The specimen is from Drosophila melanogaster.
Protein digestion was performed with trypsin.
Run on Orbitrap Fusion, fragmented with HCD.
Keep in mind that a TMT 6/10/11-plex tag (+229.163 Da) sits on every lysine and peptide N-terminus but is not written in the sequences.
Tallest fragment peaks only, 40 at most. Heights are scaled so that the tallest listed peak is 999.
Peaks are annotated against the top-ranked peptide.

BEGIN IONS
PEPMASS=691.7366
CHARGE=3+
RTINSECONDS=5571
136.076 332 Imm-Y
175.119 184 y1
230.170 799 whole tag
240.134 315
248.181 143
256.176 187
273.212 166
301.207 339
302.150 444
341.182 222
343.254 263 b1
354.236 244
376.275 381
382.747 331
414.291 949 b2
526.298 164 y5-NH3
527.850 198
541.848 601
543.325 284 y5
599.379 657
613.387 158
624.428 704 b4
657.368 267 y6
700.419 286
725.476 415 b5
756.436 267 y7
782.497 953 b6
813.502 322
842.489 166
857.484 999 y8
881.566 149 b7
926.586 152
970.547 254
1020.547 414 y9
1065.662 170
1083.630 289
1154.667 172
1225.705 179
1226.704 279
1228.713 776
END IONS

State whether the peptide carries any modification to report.
Modifications to report: none.

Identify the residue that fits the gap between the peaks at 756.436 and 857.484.
Measured gap 101.048 versus residue mass 101.048: a match to threonine (T).

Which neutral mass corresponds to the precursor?
Computed: 2072.188 Da. Method: (m/z − 1.00728) × 3.

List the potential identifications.
LAPITGVTAYTVNPGITR 99%